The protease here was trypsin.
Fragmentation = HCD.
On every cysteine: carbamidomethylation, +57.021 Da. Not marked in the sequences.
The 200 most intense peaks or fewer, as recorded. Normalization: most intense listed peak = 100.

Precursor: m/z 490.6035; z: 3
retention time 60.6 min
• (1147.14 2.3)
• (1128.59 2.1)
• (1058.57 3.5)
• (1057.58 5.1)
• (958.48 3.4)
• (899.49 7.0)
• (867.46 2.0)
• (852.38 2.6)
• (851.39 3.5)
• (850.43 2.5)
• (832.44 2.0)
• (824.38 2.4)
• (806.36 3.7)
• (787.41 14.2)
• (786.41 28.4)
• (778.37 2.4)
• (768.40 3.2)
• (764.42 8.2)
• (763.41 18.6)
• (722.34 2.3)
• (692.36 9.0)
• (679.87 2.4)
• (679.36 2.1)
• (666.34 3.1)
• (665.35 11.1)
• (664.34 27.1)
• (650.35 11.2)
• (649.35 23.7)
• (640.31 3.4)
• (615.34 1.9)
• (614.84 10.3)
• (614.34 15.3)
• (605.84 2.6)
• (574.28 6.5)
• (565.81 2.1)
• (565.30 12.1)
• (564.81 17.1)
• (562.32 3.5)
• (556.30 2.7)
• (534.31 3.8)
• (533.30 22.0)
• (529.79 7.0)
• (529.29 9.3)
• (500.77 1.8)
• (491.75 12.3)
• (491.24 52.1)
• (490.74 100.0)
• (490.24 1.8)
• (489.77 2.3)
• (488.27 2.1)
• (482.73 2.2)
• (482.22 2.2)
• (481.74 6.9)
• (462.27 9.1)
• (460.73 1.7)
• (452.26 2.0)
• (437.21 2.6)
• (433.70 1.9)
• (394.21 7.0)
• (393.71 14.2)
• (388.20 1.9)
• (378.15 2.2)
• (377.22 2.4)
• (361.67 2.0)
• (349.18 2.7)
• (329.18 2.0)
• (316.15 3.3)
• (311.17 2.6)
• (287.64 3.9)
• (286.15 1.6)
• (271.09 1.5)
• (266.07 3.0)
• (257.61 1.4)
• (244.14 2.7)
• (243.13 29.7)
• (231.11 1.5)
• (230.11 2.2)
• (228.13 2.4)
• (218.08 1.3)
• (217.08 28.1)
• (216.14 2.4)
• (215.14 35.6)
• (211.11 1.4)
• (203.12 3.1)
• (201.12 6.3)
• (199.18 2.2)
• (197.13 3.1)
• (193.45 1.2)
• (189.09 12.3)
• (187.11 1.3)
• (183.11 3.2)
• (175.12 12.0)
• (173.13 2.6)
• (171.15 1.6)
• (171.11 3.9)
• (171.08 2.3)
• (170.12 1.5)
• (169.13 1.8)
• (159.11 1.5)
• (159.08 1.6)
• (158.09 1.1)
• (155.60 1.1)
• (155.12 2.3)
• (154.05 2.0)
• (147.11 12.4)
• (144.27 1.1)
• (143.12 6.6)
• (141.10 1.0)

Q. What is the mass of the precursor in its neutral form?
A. 1468.789 Da, from (m/z − 1.00728) × 3.

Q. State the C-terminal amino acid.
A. Lysine, i.e. K.

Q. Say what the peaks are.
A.
| m/z | ion |
|---|---|
| 147.11 | y1 |
| 159.11 | y3(2+) |
| 562.32 | y6 |
| 649.35 | y7 |
| 786.41 | y8 |
| 393.71 | y8(2+) |
| 899.49 | y9 |
| 500.77 | y10(2+) |
| 1057.58 | y11 |
| 529.29 | y11(2+) |
| 1128.59 | y12 |
| 564.81 | y12(2+) |
| 614.34 | y13(2+) |
| 243.13 | b2 |
| 768.40 | y8-H2O |
| 215.14 | a2 |
| 143.12 | int. VA-CO |
| 159.08 | int. GT |
| 171.08 | int. ST-H2O |
| 171.11 | int. VA |
| 189.09 | int. ST |
| 228.13 | int. VAG |
| 230.11 | int. AGT |
| 329.18 | int. VAGT |
| 216.14 | a2 13C |
| 244.14 | b2 13C |
| 394.21 | y8(2+) 13C |
| 529.79 | y11(2+) 13C |
| 565.30 | y12(2+) 13C |
| 565.81 | y12(2+) 13C2 |
| 614.84 | y13(2+) 13C |
| 615.34 | y13(2+) 13C2 |
| 650.35 | y7 13C |
| 787.41 | y8 13C |

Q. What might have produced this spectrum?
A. LEVAGTIHSTSGGIK
Confidence: firm, 99%

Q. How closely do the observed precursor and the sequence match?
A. Computed m/z 490.6035, giving +0.1 ppm error.

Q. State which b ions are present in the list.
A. b2.

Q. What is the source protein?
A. Cell wall surface anchor family protein (Bd2133, Q6ML84, Bdellovibrio bacteriovorus), residues 882 to 896.